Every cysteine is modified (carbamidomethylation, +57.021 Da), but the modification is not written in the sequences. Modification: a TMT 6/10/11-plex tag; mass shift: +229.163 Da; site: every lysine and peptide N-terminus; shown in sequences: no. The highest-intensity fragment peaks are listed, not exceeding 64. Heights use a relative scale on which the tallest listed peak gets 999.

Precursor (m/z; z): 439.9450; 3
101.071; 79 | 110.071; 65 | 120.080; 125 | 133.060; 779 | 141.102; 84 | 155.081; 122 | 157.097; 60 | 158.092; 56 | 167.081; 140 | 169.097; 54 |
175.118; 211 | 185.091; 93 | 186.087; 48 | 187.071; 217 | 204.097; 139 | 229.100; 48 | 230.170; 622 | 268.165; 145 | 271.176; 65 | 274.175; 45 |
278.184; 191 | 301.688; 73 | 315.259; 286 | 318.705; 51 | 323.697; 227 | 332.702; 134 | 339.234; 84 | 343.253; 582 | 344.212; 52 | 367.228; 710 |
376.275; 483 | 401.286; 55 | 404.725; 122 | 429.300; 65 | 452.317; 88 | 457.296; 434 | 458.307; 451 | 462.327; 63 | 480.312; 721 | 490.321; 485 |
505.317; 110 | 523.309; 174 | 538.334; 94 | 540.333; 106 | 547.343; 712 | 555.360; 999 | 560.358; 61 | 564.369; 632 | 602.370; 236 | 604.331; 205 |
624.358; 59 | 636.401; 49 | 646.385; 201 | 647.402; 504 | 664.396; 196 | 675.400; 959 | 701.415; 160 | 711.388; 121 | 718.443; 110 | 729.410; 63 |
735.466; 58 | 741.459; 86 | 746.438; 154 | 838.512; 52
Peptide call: HLPSVPGLLR 99%
PTMs: only the fixed ones
Calculated monoisotopic mass: 1316.8131 Da
Mass error: +0.0 ppm
Share of listed intensity explained: 38%
Cleavages seen: 8 of 9
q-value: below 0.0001
From protein: Amine oxidase (MAOB, A0ABI7VS46)
Measured neutral mass: 1316.813 Da
Fragment annotation: 110.07 H immonium, 158.09 y1-NH3, 175.12 y1, 230.17 cleaved tag, 268.17 internal-PGL, 271.18 y2-NH3, 278.18 y5 2+, 323.70 b4-H2O 2+, 332.70 b4 2+, 339.23 a1, 367.23 b1, 401.29 y3, 452.32 a2, 458.31 y4, 480.31 b2, 538.33 y5-NH3, 555.36 y5, 636.40 a4, 646.39 b4-H2O, 664.40 b4, 741.46 y7, 838.51 y8

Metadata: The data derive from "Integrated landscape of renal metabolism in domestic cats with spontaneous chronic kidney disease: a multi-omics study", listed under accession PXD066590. The sample material stems from Felis catus. Sample conditions: material: kidney cortex. The digesting enzyme was trypsin. Acquisition instrument: Orbitrap Fusion Lumos.